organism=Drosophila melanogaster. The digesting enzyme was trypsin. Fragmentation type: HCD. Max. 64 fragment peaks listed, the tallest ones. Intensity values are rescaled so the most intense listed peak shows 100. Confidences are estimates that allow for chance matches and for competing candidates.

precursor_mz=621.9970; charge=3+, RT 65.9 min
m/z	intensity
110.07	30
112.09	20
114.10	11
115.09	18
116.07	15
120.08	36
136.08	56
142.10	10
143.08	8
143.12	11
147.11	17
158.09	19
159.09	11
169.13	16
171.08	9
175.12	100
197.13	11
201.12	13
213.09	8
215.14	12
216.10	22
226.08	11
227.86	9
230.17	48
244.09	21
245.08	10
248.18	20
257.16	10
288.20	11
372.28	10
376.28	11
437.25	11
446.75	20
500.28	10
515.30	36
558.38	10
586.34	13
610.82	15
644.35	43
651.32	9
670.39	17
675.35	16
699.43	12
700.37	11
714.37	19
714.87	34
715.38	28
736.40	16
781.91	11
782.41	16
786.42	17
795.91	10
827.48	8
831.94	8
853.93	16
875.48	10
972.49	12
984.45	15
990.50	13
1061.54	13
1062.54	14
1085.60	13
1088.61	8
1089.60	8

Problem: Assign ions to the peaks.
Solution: y1 +R at 175.12 | y3 +YV at 437.25 | y6 +IGE at 736.40 | y7(2+) +R at 446.75 | y11(2+) at 610.82 | y12(2+) +E at 675.35 | b3 +[TMT6plex]-GLD at 515.30 | b4 +E at 644.35 | b5 +A at 715.38 | b6 +A at 786.42 | b8 +AD at 972.49 | b12(2+) at 714.37 | b13(2+) +Y at 795.91 | y1-NH3 at 158.09 | y2-NH3 at 257.16 | y7-NH3 at 875.48 | y8-NH3 at 990.50 | y9-NH3 at 1061.54 | a2 at 372.28 | int AA-CO at 115.09 | int AA at 143.08 | int DE at 245.08 | imm. R-NH3 at 112.09 | imm. Y at 136.08 | cleaved tag at 230.17 | y9-NH3 M+1 at 1062.54

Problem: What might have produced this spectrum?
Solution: [TMT6plex]-GLDEAAADRIGEYVR (99%)

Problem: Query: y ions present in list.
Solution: y1, y3, y6, y7, y11 and y12.